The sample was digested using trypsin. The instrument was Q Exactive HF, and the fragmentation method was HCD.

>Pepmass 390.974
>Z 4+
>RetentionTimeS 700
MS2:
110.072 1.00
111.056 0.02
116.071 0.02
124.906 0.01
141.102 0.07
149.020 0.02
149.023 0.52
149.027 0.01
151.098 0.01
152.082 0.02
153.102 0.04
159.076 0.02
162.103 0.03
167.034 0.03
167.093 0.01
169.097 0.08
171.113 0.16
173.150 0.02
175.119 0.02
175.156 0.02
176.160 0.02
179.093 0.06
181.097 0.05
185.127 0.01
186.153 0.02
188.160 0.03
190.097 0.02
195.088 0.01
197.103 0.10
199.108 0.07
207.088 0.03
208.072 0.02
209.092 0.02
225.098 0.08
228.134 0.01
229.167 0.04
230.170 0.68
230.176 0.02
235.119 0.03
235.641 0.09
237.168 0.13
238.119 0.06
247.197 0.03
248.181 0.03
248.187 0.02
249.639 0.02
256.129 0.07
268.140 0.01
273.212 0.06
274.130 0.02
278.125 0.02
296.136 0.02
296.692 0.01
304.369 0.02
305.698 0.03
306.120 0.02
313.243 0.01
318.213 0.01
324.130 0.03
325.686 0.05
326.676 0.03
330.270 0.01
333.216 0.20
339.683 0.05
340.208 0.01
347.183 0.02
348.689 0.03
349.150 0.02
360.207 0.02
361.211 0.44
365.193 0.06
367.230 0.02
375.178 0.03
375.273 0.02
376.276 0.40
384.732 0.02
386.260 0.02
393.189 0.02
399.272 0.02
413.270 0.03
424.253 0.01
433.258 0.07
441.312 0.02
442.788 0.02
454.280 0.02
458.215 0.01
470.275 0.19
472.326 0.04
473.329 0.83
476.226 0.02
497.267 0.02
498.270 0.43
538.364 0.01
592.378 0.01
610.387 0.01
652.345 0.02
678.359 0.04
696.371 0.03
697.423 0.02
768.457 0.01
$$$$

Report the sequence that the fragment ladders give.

With m/z 390.974 and charge 4+, the precursor has a neutral mass of 1559.867 Da.

y series, read from the C-terminus, beginning at water plus a proton (19.018):
y1 376.276: +357.258 = K(+229.16)
y2 473.329: +97.053 = P
y3 610.387: +137.058 = H
y4 697.423: +87.036 = S
y5 768.457: +71.034 = A
From the final y ion to the full peptide (MH+): 792.42 = a gap that this step does not resolve

The b ions, taken from the N-terminus, build up from a proton (1.007):
b1 361.211: +360.204 = M with the terminal +229.16
b2 498.270: +137.059 = H
b4 696.371: +198.101 = possibly P + T (order not shown)

Joining the ladders at b 696.371 and y 768.457: 97.05 = P

So far the sequence reads [TMT6plex]-MH(198.101 Da)PASHPK[TMT6plex], with masses in place of the unread parts.

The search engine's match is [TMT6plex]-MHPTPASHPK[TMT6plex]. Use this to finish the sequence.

198.101: PT, 198.100 by calculation
Total: 1559.865 Da calculated, 1559.867 Da from the precursor.

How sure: confident
Matched peaks:
110.072,imm. H
141.102,int PA-28
159.076,int AS
169.097,int PA
171.113,int PT-28
181.097,int PT-18
197.103,int SH-28
199.108,int PT
207.088,int SH-18
225.098,int SH
230.170,whole tag
235.119,int HP
237.168,y2^2
238.119,int PAS-18
249.639,b2^2
256.129,int PAS
278.125,int ASH-18
296.136,int ASH
305.698,y3^2
333.216,a1
339.683,b4-18^2
340.208,y4-18^2
348.689,b4^2
361.211,b1
376.276,y1
384.732,y5^2
393.189,int PASH
424.253,y6-18^2
433.258,y6^2
470.275,a2
473.329,y2
498.270,b2
592.378,y3-18
610.387,y3
678.359,b4-18
696.371,b4
697.423,y4
768.457,y5